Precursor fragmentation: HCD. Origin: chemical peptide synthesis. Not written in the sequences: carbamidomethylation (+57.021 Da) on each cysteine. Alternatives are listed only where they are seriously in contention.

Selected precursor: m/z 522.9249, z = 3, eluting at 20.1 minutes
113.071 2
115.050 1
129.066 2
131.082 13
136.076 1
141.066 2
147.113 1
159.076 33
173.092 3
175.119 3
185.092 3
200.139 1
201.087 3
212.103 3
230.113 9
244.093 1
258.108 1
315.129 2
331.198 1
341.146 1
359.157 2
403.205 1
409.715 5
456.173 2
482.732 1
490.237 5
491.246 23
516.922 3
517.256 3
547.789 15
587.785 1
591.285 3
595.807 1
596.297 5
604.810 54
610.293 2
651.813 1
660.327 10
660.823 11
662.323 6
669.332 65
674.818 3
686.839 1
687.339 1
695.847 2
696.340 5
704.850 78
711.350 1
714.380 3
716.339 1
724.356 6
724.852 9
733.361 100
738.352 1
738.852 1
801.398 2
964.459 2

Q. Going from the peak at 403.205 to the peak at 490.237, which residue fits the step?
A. Observed 87.032, residue mass 87.032, matched to serine (S).

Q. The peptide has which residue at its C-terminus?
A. R = arginine.

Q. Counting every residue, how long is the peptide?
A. 14 residues long.

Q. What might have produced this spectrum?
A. TGAENLYRATSNNR
How sure: 99%

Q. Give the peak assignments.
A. 175.12 y1+; 403.21 y3+; 490.24 y4+; 591.29 y5+; 662.32 y6+; 409.72 y7++; 491.25 y8++; 547.79 y9++; 604.81 y10++; 669.33 y11++; 704.85 y12++; 733.36 y13++; 159.08 b2+; 230.11 b3+; 359.16 b4+; 801.40 y7-NH3+; 964.46 y8-NH3+; 482.73 y8-NH3++; 595.81 y10-H2O++; 596.30 y10-NH3++; 660.33 y11-H2O++; 660.82 y11-NH3++; 695.85 y12-H2O++; 696.34 y12-NH3++; 724.36 y13-H2O++; 724.85 y13-NH3++; 141.07 b2-H2O+; 212.10 b3-H2O+; 341.15 b4-H2O+; 456.17 b5-NH3+; 131.08 a2+; 516.92 parent-H2O+++; 129.07 internal GA; 173.09 internal AT; 201.09 internal AE; 244.09 internal EN; 258.11 internal GAE; 315.13 internal AEN; 136.08 Y immonium; 517.26 parent-H2O+++ isotope

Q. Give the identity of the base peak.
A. m/z 733.361 is y13++: the last 13 residues (GAENLYRATSNNR), charge 2+.